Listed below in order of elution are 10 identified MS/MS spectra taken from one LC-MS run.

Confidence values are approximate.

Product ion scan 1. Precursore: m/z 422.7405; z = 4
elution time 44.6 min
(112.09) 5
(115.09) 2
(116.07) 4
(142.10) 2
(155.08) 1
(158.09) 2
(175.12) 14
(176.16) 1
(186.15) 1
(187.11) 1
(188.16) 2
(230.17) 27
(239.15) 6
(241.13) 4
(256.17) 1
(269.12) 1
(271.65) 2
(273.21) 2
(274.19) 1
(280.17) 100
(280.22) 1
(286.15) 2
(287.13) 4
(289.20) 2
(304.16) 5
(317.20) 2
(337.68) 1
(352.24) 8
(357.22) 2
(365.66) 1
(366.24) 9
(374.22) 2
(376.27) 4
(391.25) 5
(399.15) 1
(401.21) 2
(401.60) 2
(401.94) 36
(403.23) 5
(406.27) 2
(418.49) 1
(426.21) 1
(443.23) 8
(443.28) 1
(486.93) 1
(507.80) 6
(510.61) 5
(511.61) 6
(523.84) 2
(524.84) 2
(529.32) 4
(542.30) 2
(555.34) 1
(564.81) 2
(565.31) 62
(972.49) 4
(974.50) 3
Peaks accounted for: y1 +R 175.12; y2 +E 304.16; y4++ +VR 280.17; y5++ +D 337.68; b1 +(tmt)-S 317.20; b2 +G 374.22; b3++ +K(tmt) 366.24; b5++ +PG 443.28; b6++ +E 507.80; b7++ +D 565.31; y1-NH3 158.09; y2-H2O 286.15; y2-NH3 287.13; y3-NH3 443.23; y4-NH3 542.30; y4-NH3++ 271.65; a1 289.20; internal-PG 155.08; internal-VR 256.17; internal-PGED 399.15; imm R-NH3 112.09; whole tag 230.17
Sequence: (tmt)-SGK(tmt)PGEDVRER
Conf.: almost certain, 99%
Runners-up: none

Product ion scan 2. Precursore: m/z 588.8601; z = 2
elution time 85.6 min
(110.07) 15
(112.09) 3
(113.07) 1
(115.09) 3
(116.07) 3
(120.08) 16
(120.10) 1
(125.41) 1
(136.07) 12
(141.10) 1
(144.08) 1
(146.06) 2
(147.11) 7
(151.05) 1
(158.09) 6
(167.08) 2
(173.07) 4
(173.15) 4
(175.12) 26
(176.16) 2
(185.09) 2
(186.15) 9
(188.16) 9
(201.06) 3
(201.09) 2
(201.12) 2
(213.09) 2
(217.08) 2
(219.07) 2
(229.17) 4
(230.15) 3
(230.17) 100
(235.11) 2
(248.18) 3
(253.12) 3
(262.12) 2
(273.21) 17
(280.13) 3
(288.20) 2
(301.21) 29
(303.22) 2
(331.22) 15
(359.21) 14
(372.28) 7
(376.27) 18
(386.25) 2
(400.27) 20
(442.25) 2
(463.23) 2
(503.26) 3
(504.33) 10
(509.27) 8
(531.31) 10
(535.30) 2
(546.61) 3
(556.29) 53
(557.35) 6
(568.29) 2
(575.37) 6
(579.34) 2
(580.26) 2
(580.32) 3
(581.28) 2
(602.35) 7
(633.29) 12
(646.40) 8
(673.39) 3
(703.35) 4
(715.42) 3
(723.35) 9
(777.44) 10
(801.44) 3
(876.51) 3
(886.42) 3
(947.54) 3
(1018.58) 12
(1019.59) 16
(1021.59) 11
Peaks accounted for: y1 +K(tmt) 376.27; y3 +GA 504.33; y4 +A 575.37; y5 +A 646.40; y6 +M 777.44; y7 +V 876.51; b1 +(tmt)-A 301.21; b2 +V 400.27; b3 +M 531.31; b4 +A 602.35; b5 +A 673.39; b7 +GA 801.44; a1 273.21; a2 372.28; whole tag 230.17
Sequence: (tmt)-AVMAAGAK(tmt)
Conf.: almost certain, 99%
Runners-up: none

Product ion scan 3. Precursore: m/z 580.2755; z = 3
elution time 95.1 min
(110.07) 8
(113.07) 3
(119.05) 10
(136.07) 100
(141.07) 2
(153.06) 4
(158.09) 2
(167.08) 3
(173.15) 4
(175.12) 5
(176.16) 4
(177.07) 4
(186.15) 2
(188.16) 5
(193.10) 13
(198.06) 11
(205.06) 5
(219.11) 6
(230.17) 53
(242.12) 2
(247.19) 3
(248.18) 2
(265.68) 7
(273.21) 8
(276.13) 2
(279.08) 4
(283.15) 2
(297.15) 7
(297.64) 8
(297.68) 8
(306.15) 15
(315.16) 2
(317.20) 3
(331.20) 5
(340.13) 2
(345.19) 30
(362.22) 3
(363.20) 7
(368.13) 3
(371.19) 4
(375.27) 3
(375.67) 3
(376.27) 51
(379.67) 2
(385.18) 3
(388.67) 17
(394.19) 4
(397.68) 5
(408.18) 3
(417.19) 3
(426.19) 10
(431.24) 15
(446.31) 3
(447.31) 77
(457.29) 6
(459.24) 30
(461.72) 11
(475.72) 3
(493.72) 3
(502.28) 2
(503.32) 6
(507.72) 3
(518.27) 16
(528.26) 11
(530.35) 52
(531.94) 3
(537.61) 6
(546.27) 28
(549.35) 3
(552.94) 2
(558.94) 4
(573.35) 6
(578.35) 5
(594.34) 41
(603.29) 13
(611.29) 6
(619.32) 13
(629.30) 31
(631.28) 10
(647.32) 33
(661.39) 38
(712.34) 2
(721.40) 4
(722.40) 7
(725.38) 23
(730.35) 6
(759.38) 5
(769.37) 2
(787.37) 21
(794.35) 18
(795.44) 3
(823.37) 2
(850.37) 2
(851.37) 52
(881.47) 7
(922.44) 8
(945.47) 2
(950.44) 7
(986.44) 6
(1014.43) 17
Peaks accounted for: y1 +K(tmt) 376.27; y2 +A 447.31; y3 +M(ox) 594.34; y3++ 297.68; y4 +M 725.38; y4++ 363.20; y6 +GY 945.47; b1 +(tmt)-D 345.19; b2 +N 459.24; b3 +S 546.27; b4 +T 647.32; b5 +M(ox) 794.35; b6 +G 851.37; b7 +Y 1014.43; y3-CH4SO 530.35; y3-CH4SO++ 265.68; y4-CH4SO 661.39; y4-CH4SO++ 331.20; y6-CH4SO 881.47; b3-H2O 528.26; b4-H2O 629.30; b5-CH4SO 730.35; b6-CH4SO 787.37; b7-CH4SO 950.44; a1 317.20; a2 431.24; a3 518.27; a4 619.32; a6 823.37; a7 986.44; precursor-CH4SO+++ 558.94; internal-M(ox)G-CO 177.07; internal-M(ox)G 205.06; internal-MM(ox) 279.08; internal-M(ox)GY 368.13; imm Y 136.07; whole tag 230.17
Sequence: (tmt)-DNSTM(ox)GYMM(ox)AK(tmt)
Conf.: highly likely, 90%
Runners-up: (tmt)-DNSTM(ox)GYM(ox)MAK(tmt) (less likely, 5%)

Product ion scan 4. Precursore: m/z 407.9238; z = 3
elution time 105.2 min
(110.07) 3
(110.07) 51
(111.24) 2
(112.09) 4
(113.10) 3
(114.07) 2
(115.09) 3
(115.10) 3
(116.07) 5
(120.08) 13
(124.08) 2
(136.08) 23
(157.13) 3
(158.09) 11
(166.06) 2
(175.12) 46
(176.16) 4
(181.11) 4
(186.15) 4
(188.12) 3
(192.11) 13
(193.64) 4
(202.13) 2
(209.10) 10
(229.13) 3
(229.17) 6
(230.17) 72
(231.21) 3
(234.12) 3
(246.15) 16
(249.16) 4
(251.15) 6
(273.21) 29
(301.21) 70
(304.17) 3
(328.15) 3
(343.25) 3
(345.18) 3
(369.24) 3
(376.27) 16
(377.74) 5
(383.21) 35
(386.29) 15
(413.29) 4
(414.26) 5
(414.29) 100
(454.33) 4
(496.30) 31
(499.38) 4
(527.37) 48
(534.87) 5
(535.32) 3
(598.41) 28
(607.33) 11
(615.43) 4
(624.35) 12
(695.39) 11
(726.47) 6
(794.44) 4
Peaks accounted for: y1 +R 175.12; y2 +A 246.15; y3 +H 383.21; y3++ 192.11; y4 +L 496.30; y5 +Q 624.35; y6 +A 695.39; b1 +(tmt)-A 301.21; b2 +L 414.29; b3 +L 527.37; b4 +A 598.41; b5 +Q 726.47; y1-NH3 158.09; y2-NH3 229.13; y5-NH3 607.33; y5-NH3++ 304.17; a1 273.21; a2 386.29; a3 499.38; internal-HA-CO 181.11; internal-HA 209.10; internal-LH 251.15; imm H 110.07; imm R-NH3 112.09; whole tag 230.17
Sequence: (tmt)-ALLAQLHAR
Conf.: almost certain, 99%
Runners-up: none

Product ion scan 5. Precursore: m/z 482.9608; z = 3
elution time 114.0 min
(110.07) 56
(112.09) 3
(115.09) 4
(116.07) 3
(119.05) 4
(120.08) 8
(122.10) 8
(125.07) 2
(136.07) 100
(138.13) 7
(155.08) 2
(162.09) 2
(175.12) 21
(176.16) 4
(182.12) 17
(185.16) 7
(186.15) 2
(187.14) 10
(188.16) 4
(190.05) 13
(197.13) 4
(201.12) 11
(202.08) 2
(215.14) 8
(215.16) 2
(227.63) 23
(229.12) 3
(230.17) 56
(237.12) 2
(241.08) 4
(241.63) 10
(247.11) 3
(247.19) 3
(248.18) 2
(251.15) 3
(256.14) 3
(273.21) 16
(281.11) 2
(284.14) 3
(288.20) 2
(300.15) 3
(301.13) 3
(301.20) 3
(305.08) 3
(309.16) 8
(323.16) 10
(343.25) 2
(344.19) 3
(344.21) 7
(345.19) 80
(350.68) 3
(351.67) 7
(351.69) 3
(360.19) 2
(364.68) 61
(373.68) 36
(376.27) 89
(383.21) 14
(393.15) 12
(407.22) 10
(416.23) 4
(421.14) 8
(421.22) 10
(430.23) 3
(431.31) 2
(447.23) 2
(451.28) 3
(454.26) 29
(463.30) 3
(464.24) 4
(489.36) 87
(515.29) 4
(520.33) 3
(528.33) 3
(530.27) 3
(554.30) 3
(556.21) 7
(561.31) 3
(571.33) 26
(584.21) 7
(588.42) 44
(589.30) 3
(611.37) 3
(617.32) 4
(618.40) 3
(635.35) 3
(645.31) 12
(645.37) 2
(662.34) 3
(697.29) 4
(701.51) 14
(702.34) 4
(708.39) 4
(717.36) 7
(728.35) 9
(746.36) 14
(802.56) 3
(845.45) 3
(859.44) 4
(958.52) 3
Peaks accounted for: y1 +K(tmt) 376.27; y2 +I 489.36; y3 +V 588.42; y4 +L 701.51; y5 +T 802.56; b1 +(tmt)-D 345.19; b2++ +H 241.63; b3 +Y 645.31; b3++ 323.16; b4 +T 746.36; b4++ 373.68; b5 +L 859.44; b5++ 430.23; b2-H2O 464.24; b4-H2O 728.35; b4-H2O++ 364.68; b5-H2O++ 421.22; a2 454.26; a3 617.32; internal-TL-CO 187.14; internal-TL-H2O 197.13; internal-TL 215.14; internal-HY 301.13; imm H 110.07; imm Y 136.07; whole tag 230.17
Sequence: (tmt)-DHYTLVIK(tmt)
Conf.: almost certain, 99%
Runners-up: none

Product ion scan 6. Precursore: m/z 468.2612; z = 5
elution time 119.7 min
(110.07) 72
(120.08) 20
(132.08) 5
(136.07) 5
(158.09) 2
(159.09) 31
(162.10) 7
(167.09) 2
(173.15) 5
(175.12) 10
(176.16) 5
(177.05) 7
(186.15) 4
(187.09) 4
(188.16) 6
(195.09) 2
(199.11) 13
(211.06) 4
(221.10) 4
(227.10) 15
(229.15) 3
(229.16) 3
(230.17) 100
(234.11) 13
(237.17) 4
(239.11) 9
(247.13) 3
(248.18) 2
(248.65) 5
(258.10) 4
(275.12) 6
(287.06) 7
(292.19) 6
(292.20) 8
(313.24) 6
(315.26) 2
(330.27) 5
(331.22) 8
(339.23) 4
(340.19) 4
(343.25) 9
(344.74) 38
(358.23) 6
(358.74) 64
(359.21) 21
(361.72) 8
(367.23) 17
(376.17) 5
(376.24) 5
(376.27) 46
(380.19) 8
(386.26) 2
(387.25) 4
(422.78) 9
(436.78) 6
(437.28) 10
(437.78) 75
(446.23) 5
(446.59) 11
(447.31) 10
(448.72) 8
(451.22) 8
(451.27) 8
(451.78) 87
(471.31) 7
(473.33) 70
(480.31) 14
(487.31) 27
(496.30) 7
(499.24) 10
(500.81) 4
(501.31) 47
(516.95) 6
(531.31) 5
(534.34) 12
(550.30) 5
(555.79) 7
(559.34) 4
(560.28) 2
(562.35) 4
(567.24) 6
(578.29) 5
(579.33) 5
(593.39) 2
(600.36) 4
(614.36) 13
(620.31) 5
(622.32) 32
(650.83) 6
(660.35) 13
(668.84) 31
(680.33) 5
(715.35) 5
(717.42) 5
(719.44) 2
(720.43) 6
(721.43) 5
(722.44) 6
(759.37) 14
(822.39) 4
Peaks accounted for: y1 +K(tmt) 376.27; y2 +P 473.33; y2++ 237.17; y3 +C(mmts) 622.32; y4 +H 759.37; y4++ 380.19; y5++ +H 448.72; y6++ +T 499.24; y7++ +I 555.79; y8++ +E 620.31; y9++ +P 668.84; y9+++ 446.23; y12+++ +K(tmt)WV 660.35; b1 +(tmt)-E 359.21; b2++ +K(tmt) 358.74; b3++ +W 451.78; b4++ +V 501.31; b6++ +PE 614.36; b8++ +IT 721.43; a1 331.22; internal-PE-CO 199.11; internal-TH-H2O 221.10; internal-PE 227.10; internal-TH 239.11; internal-HH-CO 247.13; internal-HH 275.12; internal-HC(mmts) 287.06; internal-PEI 340.19; internal-THH 376.17; internal-PEITH 578.29; internal-PEITHH 715.35; imm H 110.07; imm W 159.09; whole tag 230.17
Sequence: (tmt)-EK(tmt)WVPEITHHC(mmts)PK(tmt)
Conf.: almost certain, 99%
Runners-up: none

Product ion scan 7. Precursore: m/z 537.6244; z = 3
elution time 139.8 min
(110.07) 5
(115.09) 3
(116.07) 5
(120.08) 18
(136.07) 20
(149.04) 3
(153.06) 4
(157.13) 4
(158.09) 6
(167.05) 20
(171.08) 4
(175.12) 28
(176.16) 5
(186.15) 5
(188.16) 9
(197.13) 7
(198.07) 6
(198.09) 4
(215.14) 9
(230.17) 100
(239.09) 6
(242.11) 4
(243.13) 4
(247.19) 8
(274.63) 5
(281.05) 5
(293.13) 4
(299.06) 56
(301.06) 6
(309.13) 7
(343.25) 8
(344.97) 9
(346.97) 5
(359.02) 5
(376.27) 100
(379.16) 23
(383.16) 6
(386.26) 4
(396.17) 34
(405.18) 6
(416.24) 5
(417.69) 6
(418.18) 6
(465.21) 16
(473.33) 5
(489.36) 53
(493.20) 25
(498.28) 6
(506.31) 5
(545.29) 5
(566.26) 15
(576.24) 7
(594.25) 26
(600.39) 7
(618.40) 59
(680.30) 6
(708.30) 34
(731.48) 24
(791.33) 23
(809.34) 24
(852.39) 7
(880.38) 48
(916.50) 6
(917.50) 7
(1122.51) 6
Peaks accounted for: y1 +K(tmt) 376.27; y2 +L 489.36; y3 +E 618.40; y4 +I 731.48; b1 +(tmt)-C(mmts) 379.16; b2 +N 493.20; b3 +T 594.25; b4 +N 708.30; b5 +T 809.34; b6 +A 880.38; b8 +IE 1122.51; y3-H2O 600.39; b3-H2O 576.24; b5-H2O 791.33; a2 465.21; a3 566.26; a4 680.30; a6 852.39; internal-IE-CO 215.14; internal-IE 243.13; whole tag 230.17
Sequence: (tmt)-C(mmts)NTNTAIELK(tmt)
Conf.: almost certain, 99%
Runners-up: none

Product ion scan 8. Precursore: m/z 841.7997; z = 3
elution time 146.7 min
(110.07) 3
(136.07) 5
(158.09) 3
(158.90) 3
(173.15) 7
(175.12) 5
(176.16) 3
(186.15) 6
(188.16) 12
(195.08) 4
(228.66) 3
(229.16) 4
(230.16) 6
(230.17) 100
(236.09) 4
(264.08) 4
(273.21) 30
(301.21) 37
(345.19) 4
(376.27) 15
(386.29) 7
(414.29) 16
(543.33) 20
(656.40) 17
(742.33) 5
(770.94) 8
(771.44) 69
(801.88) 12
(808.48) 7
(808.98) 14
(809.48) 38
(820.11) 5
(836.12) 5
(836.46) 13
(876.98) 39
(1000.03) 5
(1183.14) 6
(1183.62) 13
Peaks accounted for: y1 +K(tmt) 376.27; y7++ 656.40; y9++ +ND 770.94; y11++ +PD 876.98; b1 +(tmt)-A 301.21; b2 +L 414.29; b3 +E 543.33; b5 +LD 771.44; a1 273.21; a2 386.29; precursor-NH3+++ 836.12; imm Y 136.07; whole tag 230.17; precursor-NH3+++ 13C 836.46
Sequence: (tmt)-ALELDPDNDTYK(tmt)SNLK(tmt)
Conf.: highly likely, 90%
Runners-up: none

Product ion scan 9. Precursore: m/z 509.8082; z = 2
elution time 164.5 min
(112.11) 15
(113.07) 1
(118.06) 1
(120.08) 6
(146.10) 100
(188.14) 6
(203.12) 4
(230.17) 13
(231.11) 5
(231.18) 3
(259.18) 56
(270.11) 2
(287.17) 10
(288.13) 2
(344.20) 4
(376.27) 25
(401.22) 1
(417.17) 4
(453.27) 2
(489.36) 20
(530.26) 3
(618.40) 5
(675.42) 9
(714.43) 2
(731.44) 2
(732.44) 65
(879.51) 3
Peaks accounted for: y1 +K(tmt) 376.27; y2 +I 489.36; b4 417.17; b5 +I 530.26; whole tag 230.17
Sequence: (ac)-M(ox)GVAIIK(tmt)
Conf.: highly likely, 90%
Runners-up: none

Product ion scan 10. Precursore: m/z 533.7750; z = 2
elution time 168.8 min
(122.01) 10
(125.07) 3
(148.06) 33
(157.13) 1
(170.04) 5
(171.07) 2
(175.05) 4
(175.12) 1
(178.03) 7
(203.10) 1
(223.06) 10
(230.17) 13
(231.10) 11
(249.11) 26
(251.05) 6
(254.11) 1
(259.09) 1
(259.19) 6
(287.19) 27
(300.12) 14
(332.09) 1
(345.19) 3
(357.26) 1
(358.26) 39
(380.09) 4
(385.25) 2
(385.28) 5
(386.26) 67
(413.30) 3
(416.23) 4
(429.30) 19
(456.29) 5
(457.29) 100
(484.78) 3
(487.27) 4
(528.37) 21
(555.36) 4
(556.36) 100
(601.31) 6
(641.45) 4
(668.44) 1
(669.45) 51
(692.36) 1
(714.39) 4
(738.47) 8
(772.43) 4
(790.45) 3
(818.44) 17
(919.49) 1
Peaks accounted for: y1 +E 148.06; y2 +T 249.11; b1 +(tmt)-G 287.19; b2 +V 386.26; b3 +A 457.29; b4 +V 556.36; b5 +L 669.45; b6 +C(mmts) 818.44; b7 +T 919.49; y2-H2O 231.10; y3-H2O 380.09; a1 259.19; a2 358.26; a3 429.30; a4 528.37; a5 641.45; a6 790.45; internal-C(mmts)T-CO 223.06; internal-C(mmts)T 251.05; whole tag 230.17
Sequence: (tmt)-GVAVLC(mmts)TE
Conf.: almost certain, 99%
Runners-up: none
Further peaks fit a co-eluting peptide: (tmt)-DAANLLNDALAIR (3+, m/z 533.64): y1 175.12; b2 416.23; b3 487.27; b4 601.31; b5 714.39; y7 772.43

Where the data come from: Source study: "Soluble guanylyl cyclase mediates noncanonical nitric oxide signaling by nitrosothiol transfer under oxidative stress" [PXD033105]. Species listed for the study: Mus musculus and Rattus norvegicus. The digesting enzyme was trypsin. Instrument for these spectra: Q Exactive HF.